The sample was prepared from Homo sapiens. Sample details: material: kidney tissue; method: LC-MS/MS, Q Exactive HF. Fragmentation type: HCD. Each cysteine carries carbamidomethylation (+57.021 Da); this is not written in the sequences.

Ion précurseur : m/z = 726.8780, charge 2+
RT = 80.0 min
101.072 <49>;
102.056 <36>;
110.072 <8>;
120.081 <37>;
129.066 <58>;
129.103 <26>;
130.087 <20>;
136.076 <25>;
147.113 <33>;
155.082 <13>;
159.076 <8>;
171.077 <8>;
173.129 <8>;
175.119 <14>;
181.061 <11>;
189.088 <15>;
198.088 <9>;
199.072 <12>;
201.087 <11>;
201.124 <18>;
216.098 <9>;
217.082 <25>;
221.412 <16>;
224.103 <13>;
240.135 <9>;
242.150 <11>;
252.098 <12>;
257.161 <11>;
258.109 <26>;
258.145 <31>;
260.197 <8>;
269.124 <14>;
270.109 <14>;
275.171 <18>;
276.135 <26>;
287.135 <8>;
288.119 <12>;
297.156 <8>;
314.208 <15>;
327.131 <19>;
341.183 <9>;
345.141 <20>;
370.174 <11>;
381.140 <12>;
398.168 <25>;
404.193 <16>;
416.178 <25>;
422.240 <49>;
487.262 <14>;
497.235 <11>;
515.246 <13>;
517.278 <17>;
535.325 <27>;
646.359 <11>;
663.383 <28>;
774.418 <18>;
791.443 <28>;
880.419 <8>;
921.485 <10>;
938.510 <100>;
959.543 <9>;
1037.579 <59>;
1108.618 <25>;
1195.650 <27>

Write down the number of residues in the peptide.
Number of residues: 13.

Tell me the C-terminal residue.
Lysine, written K.

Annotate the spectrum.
{"101.072": "a2", "102.056": "imm E", "120.081": "imm F", "129.066": "b2", "129.103": "y1-18", "130.087": "y1-17", "147.113": "y1", "159.076": "internal SA", "189.088": "internal ES-28", "199.072": "internal ES-18", "201.087": "internal AE", "217.082": "internal ES", "242.150": "internal QL", "257.161": "y2-18", "258.109": "b3", "258.145": "y2-17", "270.109": "internal AES-18", "275.171": "y2", "276.135": "internal FQ", "288.119": "internal AES", "327.131": "b4-18", "345.141": "b4", "398.168": "b5-18", "404.193": "internal FQQ", "416.178": "b5", "422.240": "y3", "497.235": "b6-18", "515.246": "b6", "517.278": "internal FQQL", "535.325": "y4", "646.359": "y5-17", "663.383": "y5", "774.418": "y6-17", "791.443": "y6", "921.485": "y7-17", "938.510": "y7", "1037.579": "y8", "1108.618": "y9", "1195.650": "y10"}

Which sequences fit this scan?
GAESAVFQQLFQK
How sure: very strong, 99%

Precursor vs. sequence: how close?
Error in ppm: +0.4 (calculated m/z 726.8777).

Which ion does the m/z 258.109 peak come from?
m/z 258.109 is assigned as b3, that is, the first 3 residues (GAE), charge 1+.